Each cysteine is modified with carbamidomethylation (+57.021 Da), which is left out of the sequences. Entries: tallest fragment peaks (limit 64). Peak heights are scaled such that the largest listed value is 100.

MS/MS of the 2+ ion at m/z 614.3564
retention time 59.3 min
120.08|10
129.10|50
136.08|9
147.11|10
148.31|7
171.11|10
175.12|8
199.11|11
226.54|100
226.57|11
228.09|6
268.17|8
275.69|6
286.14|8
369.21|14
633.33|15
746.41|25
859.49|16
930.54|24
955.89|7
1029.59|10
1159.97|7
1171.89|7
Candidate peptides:
1. TPVALLSAAASAR, near certain
Modifications: none | Molecular formula: C53H94N16O17 | Calculated monoisotopic mass: 1226.6983 Da | Error: -0.0 ppm | Explained intensity: 37% | Bonds covered: 6 of 12 | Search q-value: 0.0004 | Source protein: Phosphoribosylformylglycinamidine synthase (FOMPIDRAFT_95373, S8FFM9) | Location: 785-797 | Observed mass: 1226.698 Da | Order taken from the database: T1-P2, S7-A12
Fragment assignments:
171.11 a2
175.12 y1
199.11 b2
268.17 PVA internal
369.21 b4
633.33 y7
746.41 y8
859.49 y9
930.54 y10
1029.59 y11

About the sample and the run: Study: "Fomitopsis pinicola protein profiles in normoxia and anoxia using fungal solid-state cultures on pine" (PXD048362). Sampled organism(s): Fomitopsis pinicola. Digestion enzyme: trypsin. Note that the instrument was Orbitrap Exploris 480.